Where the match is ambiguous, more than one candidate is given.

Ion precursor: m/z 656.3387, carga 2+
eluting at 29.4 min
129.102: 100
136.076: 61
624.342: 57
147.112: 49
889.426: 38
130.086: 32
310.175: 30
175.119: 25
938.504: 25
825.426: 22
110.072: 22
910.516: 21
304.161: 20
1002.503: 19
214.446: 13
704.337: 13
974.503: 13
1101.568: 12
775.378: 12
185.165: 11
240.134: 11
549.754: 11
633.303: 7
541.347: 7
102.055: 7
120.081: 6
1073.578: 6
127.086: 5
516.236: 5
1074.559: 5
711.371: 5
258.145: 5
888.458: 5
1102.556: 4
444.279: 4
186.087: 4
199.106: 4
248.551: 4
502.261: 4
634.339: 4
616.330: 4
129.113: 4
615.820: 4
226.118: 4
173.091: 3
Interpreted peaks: imm(E) = 102.055, y1-18 = 129.102, a1 = 129.113, y1-17 = 130.086, imm(Y) = 136.076, y1 = 147.112, y2 = 310.175, parent-64^2+ = 624.342, b5 = 633.303, b6 = 704.337, b7 = 775.378, b8-64 = 825.426, b8 = 889.426, b9-64 = 938.504, a9 = 974.503, b9 = 1002.503, b10-64 = 1101.568
First choice: RM[Oxidation]ETVAANLYK
Conf.: 0.99
PTMs: oxidation on M2 | Chemical formula: C56H94N16O18S | Bond coverage: 6 of 10 | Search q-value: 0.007 | Protein match: Uncharacterized protein (DPMN_043276, A0A9D4HXS9) | Protein positions: 70-80 | Order taken from the database: R1-V5

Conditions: The sample under study is from Dreissena polymorpha. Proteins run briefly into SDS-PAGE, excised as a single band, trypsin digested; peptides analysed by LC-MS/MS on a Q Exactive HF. Protease: trypsin.